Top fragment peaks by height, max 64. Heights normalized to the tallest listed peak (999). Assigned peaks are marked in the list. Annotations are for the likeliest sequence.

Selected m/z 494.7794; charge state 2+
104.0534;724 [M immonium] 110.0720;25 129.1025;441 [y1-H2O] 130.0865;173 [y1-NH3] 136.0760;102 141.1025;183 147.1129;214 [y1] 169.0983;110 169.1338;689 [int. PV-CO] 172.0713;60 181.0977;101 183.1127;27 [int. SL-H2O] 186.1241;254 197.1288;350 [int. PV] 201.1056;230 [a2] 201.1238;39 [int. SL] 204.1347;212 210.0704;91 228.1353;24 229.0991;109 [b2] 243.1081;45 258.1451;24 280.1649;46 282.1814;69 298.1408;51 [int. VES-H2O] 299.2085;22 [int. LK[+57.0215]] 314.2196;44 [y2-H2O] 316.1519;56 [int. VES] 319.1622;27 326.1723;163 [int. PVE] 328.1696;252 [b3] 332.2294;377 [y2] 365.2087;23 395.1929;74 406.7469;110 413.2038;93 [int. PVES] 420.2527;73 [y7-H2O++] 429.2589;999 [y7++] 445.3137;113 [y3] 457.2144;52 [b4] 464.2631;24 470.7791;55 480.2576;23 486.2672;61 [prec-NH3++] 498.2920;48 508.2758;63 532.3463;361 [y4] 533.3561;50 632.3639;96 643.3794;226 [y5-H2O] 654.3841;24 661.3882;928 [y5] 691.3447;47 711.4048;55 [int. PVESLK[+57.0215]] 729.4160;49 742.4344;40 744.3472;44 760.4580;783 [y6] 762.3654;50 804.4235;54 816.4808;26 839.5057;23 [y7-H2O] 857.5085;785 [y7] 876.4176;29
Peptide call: MPVESLK[+57.0215]K [0.75]; alternatively none of these [0.25]
Observed mass: 987.544 Da

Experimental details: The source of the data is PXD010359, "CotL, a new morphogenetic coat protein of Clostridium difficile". Origin (species): Clostridioides difficile 630. Spore protein pellets in 8 M urea/100 mM NH4HCO3, sonicated, reduced (TCEP), alkylated (iodoacetamide), digested with Lys-C then trypsin, C18 desalted; nLC-1000 coupled to Q Exactive HF, DDA. Recorded for this sample: strain: 630; material: spores; extract: total spore proteins, urea 8 M. The digest was prepared with trypsin. MS/MS on Q Exactive HF, fragmentation by HCD.